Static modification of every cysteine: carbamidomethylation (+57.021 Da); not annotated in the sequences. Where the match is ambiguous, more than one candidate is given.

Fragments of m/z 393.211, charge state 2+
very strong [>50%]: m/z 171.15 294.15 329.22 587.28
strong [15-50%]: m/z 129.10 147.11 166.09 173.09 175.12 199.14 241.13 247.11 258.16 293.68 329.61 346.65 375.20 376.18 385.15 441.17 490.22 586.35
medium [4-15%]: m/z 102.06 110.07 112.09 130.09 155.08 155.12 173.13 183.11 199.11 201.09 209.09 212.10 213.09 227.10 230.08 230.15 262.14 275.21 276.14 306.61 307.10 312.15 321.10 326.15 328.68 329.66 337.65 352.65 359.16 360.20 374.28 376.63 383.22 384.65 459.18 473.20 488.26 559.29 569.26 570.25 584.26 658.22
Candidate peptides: {"VVPNNDK": 0.99}
Modified residues: none
Molecular formula: C33H56N10O12
Calculated monoisotopic mass: 784.4079 Da
Share of listed intensity explained: 40%
Cleavages seen: 5 of 6
From protein: Filamin-C (FLNC, Q14315)
Position in protein: 326-332
Organism: Homo sapiens
Neutral mass: 784.407 Da
Residues the ladder does not order: none
Ion assignments: y1-H2O 129.10 | y1-NH3 130.09 | y1 147.11 | a2 171.15 | b2 199.14 | y2 262.14 | y5²⁺ 294.15 | internal PNN 326.15 | y3-NH3 359.16 | y3 376.18 | internal PNND 441.17 | y4-NH3 473.20 | y4 490.22 | y5-NH3 570.25 | y5 587.28

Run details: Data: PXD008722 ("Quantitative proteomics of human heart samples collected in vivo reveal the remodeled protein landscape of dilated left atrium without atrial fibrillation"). The sample was prepared from Homo sapiens. Experimental condition: material: right atrium biopsy; clinical group: mitral valve regurgitation; fraction: 3. The digest was prepared with trypsin. How were the spectra acquired? On Q Exactive, using HCD.